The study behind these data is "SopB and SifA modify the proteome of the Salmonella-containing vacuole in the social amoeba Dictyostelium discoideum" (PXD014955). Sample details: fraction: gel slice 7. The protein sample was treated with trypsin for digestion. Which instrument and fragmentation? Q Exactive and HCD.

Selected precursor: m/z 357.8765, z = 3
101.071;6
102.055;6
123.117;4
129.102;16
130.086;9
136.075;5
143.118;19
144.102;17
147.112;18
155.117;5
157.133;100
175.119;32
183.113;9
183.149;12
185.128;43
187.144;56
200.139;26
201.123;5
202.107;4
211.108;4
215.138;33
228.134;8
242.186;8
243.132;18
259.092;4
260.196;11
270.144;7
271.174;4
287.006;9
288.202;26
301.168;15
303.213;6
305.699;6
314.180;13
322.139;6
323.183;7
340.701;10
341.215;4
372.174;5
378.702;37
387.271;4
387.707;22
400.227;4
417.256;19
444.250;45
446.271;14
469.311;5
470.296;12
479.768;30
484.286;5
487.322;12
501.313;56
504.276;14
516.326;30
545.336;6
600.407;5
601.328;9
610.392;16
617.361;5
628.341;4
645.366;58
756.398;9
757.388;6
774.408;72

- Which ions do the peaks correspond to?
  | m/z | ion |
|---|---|
| 102.055 | Imm-E |
| 157.133 | a2 |
| 175.119 | y1 |
| 185.128 | b2 |
| 215.138 | internal LE-CO |
| 243.132 | internal LE |
| 259.092 | internal EE |
| 303.213 | y2 |
| 314.180 | y5-H2O++ |
| 323.183 | y5++ |
| 372.174 | internal LEE |
| 378.702 | y6-H2O++ |
| 387.707 | y6++ |
| 400.227 | y3-NH3 |
| 417.256 | y3 |
| 444.250 | y7++ |
| 479.768 | y8++ |
| 516.326 | y4 |
| 628.341 | y5-NH3 |
| 645.366 | y5 |
| 756.398 | y6-H2O |
| 757.388 | y6-NH3 |
| 774.408 | y6 |

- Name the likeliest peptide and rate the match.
  LALEEVNKR
Confidence: 99%

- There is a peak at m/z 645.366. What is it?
  m/z 645.366 represents y5, namely the last 5 residues (EVNKR), charge 1+.

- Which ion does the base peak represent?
  You are looking at a2 at m/z 157.133, which corresponds to the first 2 residues (LA), charge 1+, minus CO.